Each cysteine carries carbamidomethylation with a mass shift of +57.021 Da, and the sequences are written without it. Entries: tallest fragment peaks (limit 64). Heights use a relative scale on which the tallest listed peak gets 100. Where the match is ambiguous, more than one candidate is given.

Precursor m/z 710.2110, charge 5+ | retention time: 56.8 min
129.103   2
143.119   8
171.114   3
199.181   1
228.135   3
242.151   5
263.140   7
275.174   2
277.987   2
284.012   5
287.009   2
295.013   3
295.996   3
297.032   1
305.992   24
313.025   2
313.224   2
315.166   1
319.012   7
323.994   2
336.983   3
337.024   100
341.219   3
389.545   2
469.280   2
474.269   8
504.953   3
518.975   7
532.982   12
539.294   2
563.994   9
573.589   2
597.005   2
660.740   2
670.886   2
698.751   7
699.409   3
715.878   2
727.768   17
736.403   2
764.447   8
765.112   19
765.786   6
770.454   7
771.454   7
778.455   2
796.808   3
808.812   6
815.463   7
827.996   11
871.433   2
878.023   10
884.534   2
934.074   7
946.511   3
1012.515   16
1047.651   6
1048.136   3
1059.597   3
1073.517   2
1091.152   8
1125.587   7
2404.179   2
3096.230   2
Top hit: AVGIQGNLSGDLLQSGGLLVVSKGGDKVLLHFVQK
Reliability: 99%
Next best: none found
Modifications: none | Explained intensity: 30% | Backbone bonds with an ion: 17 of 34 | From protein: Prostamide/prostaglandin F synthase (PRXL2B, Q8TBF2) | Residues: 131-165 | Precursor neutral mass: 3546.019 Da | Stretches of unproven order: A1-V2, G6-D11, L19-V20, S22-K23, G24-V28, L30-V33, Q34-K35
Peak annotations:
129.103	y1-H2O
143.119	a2
171.114	b2
228.135	b3
275.174	y2
313.224	a4
315.166	internal NLS
341.219	b4
469.280	b5
660.740	y18^3
670.886	y12^2
698.751	y20^3
727.768	y21^3
736.403	b8-NH3
770.454	y22^3
771.454	y6
778.455	y14^2
827.996	y15^2
884.534	y7
934.074	y17^2
1012.515	b11
1047.651	y20^2
1091.152	y21^2
1125.587	b12

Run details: The sample was prepared from Homo sapiens. The proteins underwent trypsin digestion. The data were collected using HCD fragmentation.